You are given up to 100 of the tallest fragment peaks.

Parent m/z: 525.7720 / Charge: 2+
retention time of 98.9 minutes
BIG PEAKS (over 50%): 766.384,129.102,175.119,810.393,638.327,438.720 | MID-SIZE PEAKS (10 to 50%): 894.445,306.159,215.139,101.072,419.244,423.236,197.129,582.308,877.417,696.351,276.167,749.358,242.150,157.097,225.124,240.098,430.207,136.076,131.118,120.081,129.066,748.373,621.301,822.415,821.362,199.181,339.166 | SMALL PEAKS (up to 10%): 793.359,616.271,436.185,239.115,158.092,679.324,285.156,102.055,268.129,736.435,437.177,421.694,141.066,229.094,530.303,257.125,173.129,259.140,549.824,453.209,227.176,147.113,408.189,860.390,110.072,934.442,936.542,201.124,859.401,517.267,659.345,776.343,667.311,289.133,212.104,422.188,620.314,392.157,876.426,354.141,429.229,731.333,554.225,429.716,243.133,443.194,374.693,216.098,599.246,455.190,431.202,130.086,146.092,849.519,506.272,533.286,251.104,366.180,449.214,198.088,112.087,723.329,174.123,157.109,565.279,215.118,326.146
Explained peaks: {"Q immonium": 101.07, "R-NH3 immonium": 112.09, "F immonium": 120.08, "a1": 129.10, "b1": 157.10, "y1-H2O": 157.11, "y1-NH3": 158.09, "y1": 175.12, "int NT-H2O": 198.09, "int NT": 216.10, "int QQ": 257.13, "y2-NH3": 259.14, "b2-NH3": 268.13, "y2": 276.17, "b2": 285.16, "y6-H2O++": 374.69, "y3": 423.24, "y7-H2O++": 438.72, "y4-H2O": 506.27, "y5-H2O": 620.31, "y5-NH3": 621.30, "y5": 638.33, "y6-H2O": 748.37, "y6-NH3": 749.36, "y6": 766.38, "b7-NH3": 859.40, "b7": 876.43, "y7-NH3": 877.42, "y7": 894.45}
Leading candidate: [Carbamyl]-IQQNTFTR
P(correct): 99%
Lower-ranked matches: none found
Modified residues: carbamylation on the N-terminus; Elemental formula: C44H71N15O15; Precursor error: +3.8 ppm; Intensity explained: 49%; Bond coverage: 6 of 7; Observed mass: 1049.529 Da

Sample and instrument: Sample: Homo sapiens. Experimental condition: material: cell line; strain: SNU119. Digestion enzyme: trypsin. Fragmentation used: HCD.